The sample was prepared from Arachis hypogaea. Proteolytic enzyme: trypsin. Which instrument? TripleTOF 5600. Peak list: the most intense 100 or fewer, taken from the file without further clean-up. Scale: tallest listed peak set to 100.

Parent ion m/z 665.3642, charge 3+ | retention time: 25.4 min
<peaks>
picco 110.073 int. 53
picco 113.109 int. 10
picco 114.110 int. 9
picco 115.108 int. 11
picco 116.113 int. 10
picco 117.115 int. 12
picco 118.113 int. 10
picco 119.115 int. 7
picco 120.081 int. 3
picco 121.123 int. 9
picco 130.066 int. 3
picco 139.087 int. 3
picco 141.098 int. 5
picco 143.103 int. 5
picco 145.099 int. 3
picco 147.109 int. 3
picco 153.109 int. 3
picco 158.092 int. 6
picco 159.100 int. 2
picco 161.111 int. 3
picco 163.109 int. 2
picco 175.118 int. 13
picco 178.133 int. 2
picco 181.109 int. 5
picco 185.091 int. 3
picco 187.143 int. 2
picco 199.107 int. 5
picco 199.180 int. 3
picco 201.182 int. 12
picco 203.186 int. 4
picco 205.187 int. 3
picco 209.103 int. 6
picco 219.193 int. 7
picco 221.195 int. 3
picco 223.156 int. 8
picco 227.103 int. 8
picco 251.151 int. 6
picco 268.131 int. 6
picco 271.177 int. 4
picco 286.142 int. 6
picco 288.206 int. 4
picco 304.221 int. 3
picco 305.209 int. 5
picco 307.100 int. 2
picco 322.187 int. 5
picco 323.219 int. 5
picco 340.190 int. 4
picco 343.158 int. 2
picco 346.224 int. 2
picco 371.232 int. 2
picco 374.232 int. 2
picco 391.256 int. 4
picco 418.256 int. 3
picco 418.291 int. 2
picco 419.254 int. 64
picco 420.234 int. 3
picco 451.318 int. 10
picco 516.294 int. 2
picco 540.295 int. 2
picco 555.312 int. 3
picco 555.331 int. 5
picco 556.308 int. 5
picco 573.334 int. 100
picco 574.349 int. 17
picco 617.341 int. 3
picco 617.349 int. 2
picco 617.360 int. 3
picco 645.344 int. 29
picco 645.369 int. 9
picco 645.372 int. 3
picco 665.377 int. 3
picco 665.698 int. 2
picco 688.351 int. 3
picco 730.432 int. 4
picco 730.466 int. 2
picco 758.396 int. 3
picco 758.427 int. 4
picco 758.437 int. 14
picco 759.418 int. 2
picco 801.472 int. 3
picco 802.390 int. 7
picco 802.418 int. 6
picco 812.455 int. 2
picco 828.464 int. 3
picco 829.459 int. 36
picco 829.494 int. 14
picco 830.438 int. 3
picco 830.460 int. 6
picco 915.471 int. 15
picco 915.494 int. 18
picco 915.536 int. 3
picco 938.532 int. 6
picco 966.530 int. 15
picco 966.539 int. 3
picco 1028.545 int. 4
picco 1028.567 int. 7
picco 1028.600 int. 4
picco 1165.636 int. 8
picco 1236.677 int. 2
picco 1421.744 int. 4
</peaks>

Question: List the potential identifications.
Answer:
1) (+304.21)-NPELAHILNDPSTLR (confidence 0.99)

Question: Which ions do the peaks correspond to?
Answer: 110.073 [immonium H]; 113.109 [reporter]; 114.110 [reporter]; 115.108 [reporter]; 116.113 [reporter]; 117.115 [reporter]; 118.113 [reporter]; 119.115 [reporter]; 121.123 [reporter]; 158.092 [y1-NH3]; 175.118 [y1]; 181.109 [int AH-CO]; 185.091 [int PS]; 199.107 [int PE-CO]; 209.103 [int AH]; 223.156 [int HI-CO]; 227.103 [int PE]; 251.151 [int HI]; 271.177 [y2-NH3]; 288.206 [y2]; 322.187 [int LAH]; 343.158 [int LND]; 391.256 [a1]; 419.254 [b1]; 555.331 [y5-H2O]; 556.308 [y5-NH3]; 573.334 [y5]; 617.360 [a3]; 645.344 [b3]; 645.369 [b9-NH3^2+]; 688.351 [y6]; 758.437 [b4]; 801.472 [a5]; 802.418 [y7]; 812.455 [b5-NH3]; 829.459 [b5]; 830.460 [b5 13C]; 915.494 [y8]; 938.532 [a6]; 966.530 [b6]; 1028.567 [y9]; 1165.636 [y10]; 1236.677 [y11]; 1421.744 [b10]

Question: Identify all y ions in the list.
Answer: y1, y2, y5, y6, y7, y8, y9, y10 and y11.

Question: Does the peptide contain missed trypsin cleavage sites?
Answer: None.

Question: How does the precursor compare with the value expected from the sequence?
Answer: That is an error of -9.6 ppm, since the calculated m/z is 665.3706.

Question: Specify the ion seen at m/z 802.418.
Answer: m/z 802.418 represents y7, namely the last 7 residues (NDPSTLR), charge 1+.